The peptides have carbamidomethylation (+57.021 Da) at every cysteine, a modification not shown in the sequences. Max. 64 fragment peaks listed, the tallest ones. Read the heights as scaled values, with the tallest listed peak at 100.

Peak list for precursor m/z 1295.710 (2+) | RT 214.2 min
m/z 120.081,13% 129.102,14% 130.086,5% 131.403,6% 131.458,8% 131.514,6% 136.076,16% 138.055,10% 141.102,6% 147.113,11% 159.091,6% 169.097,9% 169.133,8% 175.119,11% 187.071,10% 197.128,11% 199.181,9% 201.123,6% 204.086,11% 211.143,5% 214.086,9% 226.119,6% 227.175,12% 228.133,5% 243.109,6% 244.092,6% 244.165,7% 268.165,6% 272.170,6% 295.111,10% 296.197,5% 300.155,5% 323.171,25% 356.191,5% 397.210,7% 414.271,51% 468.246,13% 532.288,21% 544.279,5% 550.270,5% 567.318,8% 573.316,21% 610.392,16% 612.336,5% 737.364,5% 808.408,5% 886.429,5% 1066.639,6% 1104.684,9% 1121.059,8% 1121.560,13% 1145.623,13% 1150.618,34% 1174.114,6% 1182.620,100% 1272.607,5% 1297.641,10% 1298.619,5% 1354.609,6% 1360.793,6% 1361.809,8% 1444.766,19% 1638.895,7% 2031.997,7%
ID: IIPPQPM[Oxidation]EGLGFLDALNSAPVPGIK
Confidence in the match: 60%
Precursor neutral mass: 2589.405 Da
Matched peaks: 120.08 [Imm-F]; 129.10 [y1-H2O]; 130.09 [y1-NH3]; 147.11 [y1]; 199.18 [a2]; 227.18 [b2]; 228.13 [internal-GLG]; 268.17 [internal-APV]; 300.16 [internal-EGL]; 323.17 [internal-PPQ]; 414.27 [y4]; 610.39 [y6]; 1150.62 [y23-CH4SO++]; 1174.11 [y23-NH3++]; 1182.62 [y23++]

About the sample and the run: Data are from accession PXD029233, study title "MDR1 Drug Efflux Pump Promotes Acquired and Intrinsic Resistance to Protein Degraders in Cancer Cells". The sample was sourced from Homo sapiens. Sample conditions: strain: SUM159; material: cancer cells; resistance: MZ1-resistant; extract: total proteome. Digested with trypsin. The fragments were produced by HCD.